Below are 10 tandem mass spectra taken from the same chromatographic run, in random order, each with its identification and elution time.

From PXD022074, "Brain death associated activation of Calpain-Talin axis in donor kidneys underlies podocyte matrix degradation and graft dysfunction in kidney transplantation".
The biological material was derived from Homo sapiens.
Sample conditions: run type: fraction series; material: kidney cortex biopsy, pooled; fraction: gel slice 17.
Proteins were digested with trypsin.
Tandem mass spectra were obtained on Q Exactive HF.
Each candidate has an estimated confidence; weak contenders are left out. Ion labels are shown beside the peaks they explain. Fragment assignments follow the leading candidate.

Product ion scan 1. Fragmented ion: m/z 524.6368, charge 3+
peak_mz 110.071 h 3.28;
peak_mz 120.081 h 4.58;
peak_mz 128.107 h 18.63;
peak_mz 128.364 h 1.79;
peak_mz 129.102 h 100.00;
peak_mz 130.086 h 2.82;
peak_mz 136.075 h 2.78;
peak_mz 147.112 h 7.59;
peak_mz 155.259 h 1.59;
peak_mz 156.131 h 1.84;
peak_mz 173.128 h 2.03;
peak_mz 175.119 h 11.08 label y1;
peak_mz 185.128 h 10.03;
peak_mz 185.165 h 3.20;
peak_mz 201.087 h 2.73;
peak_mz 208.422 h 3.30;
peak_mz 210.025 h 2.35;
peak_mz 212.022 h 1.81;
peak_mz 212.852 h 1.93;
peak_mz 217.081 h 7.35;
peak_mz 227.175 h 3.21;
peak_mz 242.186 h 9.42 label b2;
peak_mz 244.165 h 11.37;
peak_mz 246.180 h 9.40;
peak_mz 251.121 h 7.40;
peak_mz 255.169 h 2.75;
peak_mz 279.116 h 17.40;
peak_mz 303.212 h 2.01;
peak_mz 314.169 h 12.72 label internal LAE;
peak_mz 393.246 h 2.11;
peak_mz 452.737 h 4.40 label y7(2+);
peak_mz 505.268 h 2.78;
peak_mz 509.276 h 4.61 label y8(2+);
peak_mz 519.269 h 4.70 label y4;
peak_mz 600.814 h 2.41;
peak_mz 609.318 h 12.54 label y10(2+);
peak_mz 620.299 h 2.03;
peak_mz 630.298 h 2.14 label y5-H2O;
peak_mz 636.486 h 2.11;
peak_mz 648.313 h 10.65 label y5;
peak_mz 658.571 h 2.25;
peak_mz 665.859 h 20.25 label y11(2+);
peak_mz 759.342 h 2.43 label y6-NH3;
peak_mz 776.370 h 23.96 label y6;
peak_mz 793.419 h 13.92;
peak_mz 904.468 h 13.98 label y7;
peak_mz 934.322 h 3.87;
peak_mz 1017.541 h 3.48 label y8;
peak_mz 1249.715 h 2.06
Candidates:
1. LKLAELKQEC[+57.0215]LAR 0.99
RT: 36.7 min

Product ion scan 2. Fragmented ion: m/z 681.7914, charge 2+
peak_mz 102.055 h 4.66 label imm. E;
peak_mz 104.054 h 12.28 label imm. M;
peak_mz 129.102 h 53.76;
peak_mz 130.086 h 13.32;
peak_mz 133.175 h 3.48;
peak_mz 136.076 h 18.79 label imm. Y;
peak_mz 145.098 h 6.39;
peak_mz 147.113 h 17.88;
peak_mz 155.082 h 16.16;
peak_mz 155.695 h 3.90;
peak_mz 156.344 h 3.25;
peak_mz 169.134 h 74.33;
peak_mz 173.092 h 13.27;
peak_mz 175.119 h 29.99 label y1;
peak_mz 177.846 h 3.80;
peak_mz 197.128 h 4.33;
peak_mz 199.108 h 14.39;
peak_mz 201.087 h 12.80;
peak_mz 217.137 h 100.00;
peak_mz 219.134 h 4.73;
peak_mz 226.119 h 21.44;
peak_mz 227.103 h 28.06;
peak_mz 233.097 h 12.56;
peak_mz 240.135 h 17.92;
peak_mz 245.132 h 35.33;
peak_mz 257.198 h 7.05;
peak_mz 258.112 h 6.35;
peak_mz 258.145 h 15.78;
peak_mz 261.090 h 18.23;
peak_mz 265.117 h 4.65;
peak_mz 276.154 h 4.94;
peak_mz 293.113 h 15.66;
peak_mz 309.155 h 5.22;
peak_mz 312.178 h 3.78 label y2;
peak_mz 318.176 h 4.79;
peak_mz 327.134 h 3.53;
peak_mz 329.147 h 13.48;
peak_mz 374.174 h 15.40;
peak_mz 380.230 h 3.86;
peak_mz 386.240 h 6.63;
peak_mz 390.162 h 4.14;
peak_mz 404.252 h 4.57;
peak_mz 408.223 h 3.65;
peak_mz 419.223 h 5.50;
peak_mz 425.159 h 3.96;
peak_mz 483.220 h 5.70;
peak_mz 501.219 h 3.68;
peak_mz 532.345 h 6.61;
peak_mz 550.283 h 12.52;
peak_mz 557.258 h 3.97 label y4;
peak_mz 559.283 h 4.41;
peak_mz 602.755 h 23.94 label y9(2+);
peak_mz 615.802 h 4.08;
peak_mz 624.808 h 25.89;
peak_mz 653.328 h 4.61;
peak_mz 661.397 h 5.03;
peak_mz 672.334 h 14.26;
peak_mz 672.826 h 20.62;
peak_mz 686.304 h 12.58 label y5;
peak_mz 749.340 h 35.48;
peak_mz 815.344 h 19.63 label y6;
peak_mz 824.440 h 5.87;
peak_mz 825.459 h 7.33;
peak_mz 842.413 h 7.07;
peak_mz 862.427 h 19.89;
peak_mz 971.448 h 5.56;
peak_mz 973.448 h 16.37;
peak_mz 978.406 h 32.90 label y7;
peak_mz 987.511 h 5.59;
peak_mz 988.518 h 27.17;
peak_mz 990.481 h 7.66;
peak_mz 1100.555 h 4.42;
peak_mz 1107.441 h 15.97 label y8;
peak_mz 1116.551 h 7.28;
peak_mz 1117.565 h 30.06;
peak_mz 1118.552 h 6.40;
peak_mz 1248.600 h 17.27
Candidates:
1. ASPEYEENMHR 0.99
RT: 25.1 min

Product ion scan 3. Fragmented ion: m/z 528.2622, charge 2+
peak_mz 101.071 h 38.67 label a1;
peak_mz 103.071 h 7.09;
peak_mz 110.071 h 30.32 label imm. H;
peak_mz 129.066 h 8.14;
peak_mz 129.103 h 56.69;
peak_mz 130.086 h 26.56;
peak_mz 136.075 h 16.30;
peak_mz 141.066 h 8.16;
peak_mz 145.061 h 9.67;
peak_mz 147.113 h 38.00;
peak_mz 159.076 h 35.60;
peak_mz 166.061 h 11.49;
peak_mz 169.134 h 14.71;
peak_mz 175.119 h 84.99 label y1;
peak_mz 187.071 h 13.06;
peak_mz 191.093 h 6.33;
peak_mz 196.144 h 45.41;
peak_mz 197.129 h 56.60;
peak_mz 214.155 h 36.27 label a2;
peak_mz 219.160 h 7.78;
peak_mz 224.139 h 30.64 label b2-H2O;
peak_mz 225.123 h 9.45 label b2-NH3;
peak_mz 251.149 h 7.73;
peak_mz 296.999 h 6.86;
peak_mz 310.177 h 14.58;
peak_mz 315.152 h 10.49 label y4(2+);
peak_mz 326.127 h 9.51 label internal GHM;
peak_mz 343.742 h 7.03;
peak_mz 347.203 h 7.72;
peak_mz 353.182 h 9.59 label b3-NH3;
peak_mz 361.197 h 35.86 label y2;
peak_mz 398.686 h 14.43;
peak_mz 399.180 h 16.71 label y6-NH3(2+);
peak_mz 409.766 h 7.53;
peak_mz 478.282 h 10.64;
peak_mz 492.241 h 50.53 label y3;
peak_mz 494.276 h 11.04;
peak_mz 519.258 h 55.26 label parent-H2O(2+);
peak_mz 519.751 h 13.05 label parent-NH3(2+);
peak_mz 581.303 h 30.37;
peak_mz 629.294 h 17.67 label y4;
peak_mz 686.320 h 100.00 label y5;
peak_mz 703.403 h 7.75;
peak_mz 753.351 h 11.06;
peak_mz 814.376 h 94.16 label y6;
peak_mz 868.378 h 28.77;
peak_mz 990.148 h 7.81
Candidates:
1. QLQGHMWR 0.99
RT: 28.9 min

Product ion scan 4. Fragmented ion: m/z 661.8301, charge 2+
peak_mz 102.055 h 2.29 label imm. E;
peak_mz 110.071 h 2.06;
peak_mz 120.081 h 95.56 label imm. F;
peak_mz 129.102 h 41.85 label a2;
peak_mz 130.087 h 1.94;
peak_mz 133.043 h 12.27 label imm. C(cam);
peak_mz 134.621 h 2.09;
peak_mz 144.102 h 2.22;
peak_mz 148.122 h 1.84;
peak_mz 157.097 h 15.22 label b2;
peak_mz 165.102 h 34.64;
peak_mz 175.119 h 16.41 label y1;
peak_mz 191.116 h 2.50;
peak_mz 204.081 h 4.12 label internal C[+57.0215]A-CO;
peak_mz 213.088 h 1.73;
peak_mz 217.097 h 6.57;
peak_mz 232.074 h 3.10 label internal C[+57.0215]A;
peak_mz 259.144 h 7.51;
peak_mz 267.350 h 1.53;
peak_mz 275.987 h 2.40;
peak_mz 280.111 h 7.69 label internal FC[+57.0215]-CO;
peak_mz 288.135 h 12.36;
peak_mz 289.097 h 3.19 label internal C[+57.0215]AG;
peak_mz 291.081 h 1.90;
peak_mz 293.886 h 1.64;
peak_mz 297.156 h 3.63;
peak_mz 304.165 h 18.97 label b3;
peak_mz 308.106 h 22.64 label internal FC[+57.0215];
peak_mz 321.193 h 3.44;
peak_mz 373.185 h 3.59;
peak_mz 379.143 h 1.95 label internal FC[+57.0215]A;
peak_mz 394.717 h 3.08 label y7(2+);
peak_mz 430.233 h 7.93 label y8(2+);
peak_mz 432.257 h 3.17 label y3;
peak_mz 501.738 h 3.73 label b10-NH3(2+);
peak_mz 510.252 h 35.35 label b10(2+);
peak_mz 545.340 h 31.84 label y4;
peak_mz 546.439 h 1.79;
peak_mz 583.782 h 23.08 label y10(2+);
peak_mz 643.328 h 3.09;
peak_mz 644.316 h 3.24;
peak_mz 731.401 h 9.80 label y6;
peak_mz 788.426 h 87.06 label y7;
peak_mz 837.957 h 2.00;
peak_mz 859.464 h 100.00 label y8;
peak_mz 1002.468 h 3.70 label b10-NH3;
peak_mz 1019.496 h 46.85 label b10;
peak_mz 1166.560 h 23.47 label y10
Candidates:
1. GVFC[+57.0215]AGADLKER 0.99
RT: 34.6 min

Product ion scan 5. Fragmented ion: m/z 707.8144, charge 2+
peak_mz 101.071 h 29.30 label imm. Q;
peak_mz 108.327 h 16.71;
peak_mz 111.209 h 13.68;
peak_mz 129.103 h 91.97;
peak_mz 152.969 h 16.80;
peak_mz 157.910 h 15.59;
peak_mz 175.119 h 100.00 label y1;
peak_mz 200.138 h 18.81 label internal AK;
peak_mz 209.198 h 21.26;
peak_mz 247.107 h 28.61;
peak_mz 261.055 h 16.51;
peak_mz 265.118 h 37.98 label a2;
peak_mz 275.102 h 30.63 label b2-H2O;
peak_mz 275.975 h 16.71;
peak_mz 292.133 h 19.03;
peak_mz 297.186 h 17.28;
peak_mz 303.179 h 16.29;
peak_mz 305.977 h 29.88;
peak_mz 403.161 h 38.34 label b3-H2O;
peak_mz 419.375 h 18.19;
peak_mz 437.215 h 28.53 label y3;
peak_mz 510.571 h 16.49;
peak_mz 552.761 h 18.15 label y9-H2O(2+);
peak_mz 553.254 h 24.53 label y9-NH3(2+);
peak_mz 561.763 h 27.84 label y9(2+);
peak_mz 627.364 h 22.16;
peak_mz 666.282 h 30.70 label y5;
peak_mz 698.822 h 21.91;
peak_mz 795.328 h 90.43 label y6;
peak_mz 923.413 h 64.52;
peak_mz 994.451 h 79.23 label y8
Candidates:
1. EYQAKENDFDR 0.99
RT: 25.9 min

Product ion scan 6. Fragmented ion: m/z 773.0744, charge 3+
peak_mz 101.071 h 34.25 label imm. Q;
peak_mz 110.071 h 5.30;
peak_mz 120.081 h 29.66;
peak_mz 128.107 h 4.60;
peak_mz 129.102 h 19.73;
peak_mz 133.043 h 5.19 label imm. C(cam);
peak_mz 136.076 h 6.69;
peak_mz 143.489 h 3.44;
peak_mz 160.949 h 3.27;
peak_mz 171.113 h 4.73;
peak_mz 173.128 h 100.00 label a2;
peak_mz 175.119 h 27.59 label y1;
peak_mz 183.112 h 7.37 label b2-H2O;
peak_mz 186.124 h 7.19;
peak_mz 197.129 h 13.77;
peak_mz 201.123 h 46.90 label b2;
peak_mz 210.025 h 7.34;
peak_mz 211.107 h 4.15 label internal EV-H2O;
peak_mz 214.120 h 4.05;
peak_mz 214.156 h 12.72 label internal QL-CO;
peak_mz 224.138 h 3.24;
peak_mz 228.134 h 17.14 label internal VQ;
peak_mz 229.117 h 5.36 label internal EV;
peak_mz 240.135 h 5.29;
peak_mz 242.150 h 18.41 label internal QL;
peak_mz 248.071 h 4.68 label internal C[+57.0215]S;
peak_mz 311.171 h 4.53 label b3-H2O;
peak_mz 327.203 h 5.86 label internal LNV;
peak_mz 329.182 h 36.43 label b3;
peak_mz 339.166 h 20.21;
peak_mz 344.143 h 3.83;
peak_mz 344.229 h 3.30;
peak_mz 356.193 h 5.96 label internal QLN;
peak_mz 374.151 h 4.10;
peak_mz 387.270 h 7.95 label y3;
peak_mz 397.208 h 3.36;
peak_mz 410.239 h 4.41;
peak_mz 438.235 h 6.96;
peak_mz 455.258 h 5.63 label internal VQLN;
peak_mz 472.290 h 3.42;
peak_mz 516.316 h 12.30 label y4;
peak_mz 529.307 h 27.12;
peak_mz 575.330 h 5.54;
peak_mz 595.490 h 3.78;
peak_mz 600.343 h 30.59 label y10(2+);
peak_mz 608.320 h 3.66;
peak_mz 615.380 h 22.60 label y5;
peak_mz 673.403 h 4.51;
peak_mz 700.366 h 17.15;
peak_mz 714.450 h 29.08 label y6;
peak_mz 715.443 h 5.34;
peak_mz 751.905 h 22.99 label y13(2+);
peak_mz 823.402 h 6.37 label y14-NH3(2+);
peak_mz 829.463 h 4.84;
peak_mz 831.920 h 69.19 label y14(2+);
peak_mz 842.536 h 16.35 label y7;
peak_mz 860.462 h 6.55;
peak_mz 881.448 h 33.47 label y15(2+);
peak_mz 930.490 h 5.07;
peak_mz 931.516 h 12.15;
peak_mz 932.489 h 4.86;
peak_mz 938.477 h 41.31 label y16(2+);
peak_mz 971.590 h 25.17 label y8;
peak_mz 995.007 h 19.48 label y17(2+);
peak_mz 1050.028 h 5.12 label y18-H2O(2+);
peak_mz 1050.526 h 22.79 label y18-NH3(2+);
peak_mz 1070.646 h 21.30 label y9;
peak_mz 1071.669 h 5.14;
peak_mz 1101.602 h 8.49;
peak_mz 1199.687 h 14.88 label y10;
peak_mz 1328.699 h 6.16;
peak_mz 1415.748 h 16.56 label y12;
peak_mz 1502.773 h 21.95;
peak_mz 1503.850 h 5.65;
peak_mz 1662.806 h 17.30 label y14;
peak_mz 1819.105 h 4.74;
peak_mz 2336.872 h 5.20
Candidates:
1. TVQLNVC[+57.0215]SSEEVEKVVEIVR 0.99
RT: 59.6 min

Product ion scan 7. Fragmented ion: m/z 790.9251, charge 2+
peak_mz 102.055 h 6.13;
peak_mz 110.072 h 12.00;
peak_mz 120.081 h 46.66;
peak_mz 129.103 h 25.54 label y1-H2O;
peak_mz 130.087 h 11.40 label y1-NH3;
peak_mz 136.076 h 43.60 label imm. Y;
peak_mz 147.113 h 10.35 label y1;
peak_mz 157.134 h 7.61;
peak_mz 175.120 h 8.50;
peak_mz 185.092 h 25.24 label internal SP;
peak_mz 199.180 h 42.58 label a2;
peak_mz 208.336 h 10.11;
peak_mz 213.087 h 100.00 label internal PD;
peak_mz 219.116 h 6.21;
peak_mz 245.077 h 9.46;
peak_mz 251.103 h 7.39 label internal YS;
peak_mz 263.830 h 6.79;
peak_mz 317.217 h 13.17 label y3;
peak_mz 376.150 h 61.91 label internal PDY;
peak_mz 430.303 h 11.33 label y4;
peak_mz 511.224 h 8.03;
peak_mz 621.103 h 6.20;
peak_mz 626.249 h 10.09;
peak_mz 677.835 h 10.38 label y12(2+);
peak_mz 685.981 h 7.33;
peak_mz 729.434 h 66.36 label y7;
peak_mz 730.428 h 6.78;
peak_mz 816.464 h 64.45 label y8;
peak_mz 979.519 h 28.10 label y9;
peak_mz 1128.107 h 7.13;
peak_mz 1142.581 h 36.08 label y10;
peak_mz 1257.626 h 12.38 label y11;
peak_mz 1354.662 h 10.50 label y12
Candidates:
1. ILPDYYSPAMLGLK 0.99
RT: 62.4 min

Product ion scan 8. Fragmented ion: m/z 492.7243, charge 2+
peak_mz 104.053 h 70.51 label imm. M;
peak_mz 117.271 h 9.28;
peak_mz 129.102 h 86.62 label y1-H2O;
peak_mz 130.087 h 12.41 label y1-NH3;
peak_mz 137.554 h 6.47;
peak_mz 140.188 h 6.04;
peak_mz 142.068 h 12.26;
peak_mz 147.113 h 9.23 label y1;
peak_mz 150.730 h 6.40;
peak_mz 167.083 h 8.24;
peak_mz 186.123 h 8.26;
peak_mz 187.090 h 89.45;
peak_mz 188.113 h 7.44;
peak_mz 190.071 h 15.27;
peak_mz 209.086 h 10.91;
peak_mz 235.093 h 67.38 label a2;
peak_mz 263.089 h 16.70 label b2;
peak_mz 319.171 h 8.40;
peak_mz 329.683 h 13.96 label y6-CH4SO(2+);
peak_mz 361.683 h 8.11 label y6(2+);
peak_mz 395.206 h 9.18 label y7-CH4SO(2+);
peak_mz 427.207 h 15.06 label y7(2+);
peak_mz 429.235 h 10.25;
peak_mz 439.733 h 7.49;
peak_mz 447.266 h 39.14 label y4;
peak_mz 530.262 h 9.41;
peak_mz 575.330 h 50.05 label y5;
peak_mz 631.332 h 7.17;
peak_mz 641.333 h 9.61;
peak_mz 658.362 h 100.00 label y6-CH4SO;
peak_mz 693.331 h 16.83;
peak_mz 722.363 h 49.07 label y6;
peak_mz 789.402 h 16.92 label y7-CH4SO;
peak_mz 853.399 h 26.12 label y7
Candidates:
1. MMM[+15.9949]QSGRK 0.99
RT: 18.4 min

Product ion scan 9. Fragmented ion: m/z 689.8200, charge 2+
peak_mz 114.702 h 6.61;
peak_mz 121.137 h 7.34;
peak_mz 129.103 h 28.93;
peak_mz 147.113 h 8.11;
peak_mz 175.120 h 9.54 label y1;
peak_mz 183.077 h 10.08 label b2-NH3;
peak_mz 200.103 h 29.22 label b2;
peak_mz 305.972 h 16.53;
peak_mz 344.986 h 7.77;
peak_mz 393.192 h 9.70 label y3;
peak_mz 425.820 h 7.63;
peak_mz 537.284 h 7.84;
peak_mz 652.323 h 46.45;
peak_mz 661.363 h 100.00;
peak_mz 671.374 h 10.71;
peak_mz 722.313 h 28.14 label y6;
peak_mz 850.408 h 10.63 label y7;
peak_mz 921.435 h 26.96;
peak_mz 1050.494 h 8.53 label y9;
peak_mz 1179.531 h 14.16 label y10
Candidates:
1. AQEEAKEAEMSR 0.99
RT: 21.9 min

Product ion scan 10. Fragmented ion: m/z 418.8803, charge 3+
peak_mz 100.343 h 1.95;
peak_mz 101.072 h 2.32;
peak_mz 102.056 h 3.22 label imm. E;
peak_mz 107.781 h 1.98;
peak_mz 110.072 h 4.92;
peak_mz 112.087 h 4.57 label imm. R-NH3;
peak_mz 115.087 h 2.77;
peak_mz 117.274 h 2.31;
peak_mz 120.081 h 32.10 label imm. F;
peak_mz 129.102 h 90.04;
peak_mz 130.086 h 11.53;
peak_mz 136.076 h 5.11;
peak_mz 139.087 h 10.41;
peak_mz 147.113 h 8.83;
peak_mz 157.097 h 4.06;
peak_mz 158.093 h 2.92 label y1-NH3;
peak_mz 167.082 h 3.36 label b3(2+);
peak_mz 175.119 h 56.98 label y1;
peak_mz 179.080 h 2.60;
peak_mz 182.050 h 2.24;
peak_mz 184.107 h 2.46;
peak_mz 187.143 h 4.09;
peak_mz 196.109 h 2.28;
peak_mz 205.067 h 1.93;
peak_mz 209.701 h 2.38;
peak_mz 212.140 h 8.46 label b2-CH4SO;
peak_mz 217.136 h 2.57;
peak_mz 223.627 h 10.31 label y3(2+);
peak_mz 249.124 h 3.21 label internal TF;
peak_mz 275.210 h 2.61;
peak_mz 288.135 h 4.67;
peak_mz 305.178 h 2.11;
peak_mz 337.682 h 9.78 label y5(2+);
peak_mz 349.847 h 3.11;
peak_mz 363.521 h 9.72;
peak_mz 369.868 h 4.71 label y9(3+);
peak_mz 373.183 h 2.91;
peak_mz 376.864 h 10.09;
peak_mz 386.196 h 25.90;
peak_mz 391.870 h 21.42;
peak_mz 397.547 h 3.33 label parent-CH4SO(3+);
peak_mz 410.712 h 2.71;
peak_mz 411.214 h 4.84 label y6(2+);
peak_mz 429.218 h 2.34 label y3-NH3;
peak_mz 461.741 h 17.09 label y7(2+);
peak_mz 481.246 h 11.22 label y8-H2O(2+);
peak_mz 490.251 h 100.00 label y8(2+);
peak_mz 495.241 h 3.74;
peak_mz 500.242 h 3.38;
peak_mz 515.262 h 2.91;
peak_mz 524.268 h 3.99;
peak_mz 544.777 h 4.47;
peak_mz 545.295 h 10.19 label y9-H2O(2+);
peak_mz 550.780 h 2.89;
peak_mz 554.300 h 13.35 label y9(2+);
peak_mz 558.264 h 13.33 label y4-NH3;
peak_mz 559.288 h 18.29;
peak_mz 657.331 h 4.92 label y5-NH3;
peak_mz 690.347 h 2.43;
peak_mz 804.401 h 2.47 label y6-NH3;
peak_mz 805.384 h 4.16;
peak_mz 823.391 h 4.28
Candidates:
1. M[+15.9949]KGTFVERDR 0.99
RT: 21.6 min